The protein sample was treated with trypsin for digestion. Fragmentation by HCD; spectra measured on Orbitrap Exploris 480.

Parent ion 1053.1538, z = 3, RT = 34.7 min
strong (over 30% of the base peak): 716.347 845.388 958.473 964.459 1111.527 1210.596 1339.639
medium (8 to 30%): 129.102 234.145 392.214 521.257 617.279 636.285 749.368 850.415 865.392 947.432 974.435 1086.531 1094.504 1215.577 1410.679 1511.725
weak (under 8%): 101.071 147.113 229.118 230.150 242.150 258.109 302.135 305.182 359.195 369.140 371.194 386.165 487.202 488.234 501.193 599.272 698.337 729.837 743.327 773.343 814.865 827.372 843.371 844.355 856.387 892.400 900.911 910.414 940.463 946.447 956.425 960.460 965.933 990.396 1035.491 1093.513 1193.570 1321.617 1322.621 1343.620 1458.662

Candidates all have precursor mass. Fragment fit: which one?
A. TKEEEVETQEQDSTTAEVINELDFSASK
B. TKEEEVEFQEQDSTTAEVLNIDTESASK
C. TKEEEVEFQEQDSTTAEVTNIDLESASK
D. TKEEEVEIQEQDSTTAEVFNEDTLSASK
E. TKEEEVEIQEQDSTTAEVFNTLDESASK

Option E: TKEEEVEIQEQDSTTAEVFNTLDESASK. Matches among the b and y ions: 11 for A, 13 for B, 12 for C, 25 for D and 27 for E.

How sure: highly likely
Marked peaks: 147.113 -> y1 +K; 234.145 -> y2 +S; 305.182 -> y3 +A; 392.214 -> y4 +S; 521.257 -> y5 +E; 636.285 -> y6 +D; 749.368 -> y7 +L; 850.415 -> y8 +T; 964.459 -> y9 +N; 1111.527 -> y10 +F; 1210.596 -> y11 +V; 1339.639 -> y12 +E; 1410.679 -> y13 +A; 1511.725 -> y14 +T; 230.150 -> b2 +TK; 359.195 -> b3 +E; 488.234 -> b4 +E; 617.279 -> b5 +E; 716.347 -> b6 +V; 845.388 -> b7 +E; 958.473 -> b8 +I; 1086.531 -> b9 +Q; 1215.577 -> b10 +E; 1458.662 -> b12 +QD; 729.837 -> b12^2+; 773.343 -> b13^2+ +S; 974.435 -> b17^2+; 129.102 -> y1-H2O; 946.447 -> y9-H2O; 947.432 -> y9-NH3; 1093.513 -> y10-H2O; 1094.504 -> y10-NH3; 1193.570 -> y11-NH3; 1321.617 -> y12-H2O; 1322.621 -> y12-NH3; 599.272 -> b5-H2O; 698.337 -> b6-H2O; 827.372 -> b7-H2O; 940.463 -> b8-H2O; 814.865 -> b14-H2O^2+; 865.392 -> b15-H2O^2+; 900.911 -> b16-H2O^2+; 965.933 -> b17-NH3^2+; 229.118 -> internal EV; 242.150 -> internal IQ; 258.109 -> internal QE; 302.135 -> internal TAE; 371.194 -> internal EIQ; 386.165 -> internal QEQ; 487.202 -> internal EEEV; 501.193 -> internal QEQD; 101.071 -> imm(Q)